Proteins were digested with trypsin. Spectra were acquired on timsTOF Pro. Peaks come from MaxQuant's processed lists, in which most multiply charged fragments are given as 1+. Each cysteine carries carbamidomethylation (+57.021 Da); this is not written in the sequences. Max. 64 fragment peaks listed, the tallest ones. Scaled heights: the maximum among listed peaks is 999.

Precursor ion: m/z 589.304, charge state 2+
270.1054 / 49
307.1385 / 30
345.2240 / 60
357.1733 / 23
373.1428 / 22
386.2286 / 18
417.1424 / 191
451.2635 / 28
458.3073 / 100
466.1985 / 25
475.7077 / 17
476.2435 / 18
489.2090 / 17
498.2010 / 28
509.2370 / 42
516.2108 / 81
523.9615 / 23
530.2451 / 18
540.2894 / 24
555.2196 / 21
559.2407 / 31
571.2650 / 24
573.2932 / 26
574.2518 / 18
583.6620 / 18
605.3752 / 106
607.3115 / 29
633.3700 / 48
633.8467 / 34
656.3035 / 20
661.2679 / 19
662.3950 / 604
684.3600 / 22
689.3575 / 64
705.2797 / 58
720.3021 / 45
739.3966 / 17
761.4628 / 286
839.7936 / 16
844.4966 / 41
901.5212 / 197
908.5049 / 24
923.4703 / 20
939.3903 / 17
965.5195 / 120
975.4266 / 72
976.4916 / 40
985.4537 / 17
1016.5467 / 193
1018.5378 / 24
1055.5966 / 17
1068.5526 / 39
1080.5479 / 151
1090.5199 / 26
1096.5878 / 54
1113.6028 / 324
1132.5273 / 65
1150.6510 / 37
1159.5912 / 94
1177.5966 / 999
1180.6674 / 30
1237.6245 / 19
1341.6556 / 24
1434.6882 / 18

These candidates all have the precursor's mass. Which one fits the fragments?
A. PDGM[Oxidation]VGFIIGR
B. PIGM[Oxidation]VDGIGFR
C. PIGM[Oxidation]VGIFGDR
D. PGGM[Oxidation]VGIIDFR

Choose A, PDGM[Oxidation]VGFIIGR. A count of matched b and y ions gives 12 for A, 1 for B, 2 for C and 1 for D.

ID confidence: almost certain, 99%
Assignments: y3 at 345.2240 | y4 at 458.3073 | y5 at 605.3752 | y6 at 662.3950 | y7 at 761.4628 | y8 at 908.5049 | y9 at 965.5195 | y10 at 1080.5479 | b3 at 270.1054 | b4 at 417.1424 | b5 at 516.2108 | b7 at 720.3021 | y8-CH4SO at 844.4966 | y9-CH4SO at 901.5212 | y10-CH4SO at 1016.5467 | b5-H2O at 498.2010 | b6-CH4SO at 509.2370 | b6-H2O at 555.2196 | b7-CH4SO at 656.3035 | precursor at 1177.5966